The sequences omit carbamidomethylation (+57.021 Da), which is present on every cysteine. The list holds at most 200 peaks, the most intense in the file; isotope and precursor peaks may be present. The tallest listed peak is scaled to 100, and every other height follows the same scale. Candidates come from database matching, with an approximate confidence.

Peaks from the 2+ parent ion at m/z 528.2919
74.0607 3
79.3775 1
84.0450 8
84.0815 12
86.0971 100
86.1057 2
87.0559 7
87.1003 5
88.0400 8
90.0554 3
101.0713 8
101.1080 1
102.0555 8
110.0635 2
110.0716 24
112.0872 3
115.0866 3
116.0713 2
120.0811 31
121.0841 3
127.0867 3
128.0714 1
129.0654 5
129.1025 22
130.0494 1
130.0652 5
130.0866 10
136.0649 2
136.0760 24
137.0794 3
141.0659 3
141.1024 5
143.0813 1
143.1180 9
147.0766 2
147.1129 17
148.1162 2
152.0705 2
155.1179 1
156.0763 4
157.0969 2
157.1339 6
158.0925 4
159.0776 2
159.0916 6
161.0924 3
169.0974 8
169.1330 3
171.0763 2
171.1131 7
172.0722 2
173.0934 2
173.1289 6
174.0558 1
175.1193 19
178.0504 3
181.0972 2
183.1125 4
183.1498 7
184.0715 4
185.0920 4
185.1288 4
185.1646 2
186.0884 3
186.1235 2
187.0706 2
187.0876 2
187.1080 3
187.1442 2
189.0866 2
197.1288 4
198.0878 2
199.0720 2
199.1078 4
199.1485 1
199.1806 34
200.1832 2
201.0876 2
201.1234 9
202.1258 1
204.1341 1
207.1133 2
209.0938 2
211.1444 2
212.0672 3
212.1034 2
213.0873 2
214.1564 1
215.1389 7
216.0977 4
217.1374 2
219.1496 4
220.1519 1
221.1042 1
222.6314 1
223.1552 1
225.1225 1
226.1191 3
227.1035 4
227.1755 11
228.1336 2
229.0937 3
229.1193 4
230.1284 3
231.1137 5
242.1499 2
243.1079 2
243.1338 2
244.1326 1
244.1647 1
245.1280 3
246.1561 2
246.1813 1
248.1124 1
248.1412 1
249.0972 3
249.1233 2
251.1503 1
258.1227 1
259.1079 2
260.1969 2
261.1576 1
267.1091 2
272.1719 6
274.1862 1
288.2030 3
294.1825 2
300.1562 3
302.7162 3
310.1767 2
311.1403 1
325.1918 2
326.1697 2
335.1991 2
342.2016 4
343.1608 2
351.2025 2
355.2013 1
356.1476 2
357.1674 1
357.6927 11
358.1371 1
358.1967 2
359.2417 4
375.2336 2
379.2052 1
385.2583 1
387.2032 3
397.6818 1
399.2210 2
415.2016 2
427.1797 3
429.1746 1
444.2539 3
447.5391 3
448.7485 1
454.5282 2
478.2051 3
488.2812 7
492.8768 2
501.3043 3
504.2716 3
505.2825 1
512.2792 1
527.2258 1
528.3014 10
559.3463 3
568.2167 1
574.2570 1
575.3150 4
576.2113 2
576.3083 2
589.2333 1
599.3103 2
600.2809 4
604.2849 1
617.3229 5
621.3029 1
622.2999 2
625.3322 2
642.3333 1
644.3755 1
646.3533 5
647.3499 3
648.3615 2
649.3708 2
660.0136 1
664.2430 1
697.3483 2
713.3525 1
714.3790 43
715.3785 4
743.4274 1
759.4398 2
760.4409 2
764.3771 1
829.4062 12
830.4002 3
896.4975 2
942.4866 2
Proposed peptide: LLDPEEALR, almost certain
Modified residues: none
Formula: C46H78N12O16
Error: +3.2 ppm
Cleavages seen: 8 of 8
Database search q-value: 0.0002
Source protein: Zinc finger protein lin-13 (lin-13, Q11107)
Location: 712-720
Neutral mass: 1054.569 Da
Residues whose order the peaks leave open: none
Fragment assignments: immonium E-H2O (84.0450), immonium L/I (86.0971), immonium L/I 13C (87.1003), immonium D (88.0400), immonium E (102.0555), immonium R-NH3 (112.0872), y1-NH3 (158.0925), y1 (175.1193), a2 (199.1806), a2 13C (200.1832), b2 (227.1755), y2 (288.2030), y5-H2O^2 (300.1562), internal-LDP (326.1697), b3 (342.2016), internal-PEE (356.1476), y6^2 (357.6927), y6^2 13C (358.1967), y3 (359.2417), y7^2 (415.2016), internal-PEEA (427.1797), y4 (488.2812), y5-H2O (599.3103), y5 (617.3229), b6 (697.3483), y6 (714.3790), y6 13C (715.3785), y7 (829.4062), y8 (942.4866)

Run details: Species in the dataset: Caenorhabditis elegans and Homo sapiens. Protease: trypsin. Fragmentation: HCD; instrument: Q Exactive HF.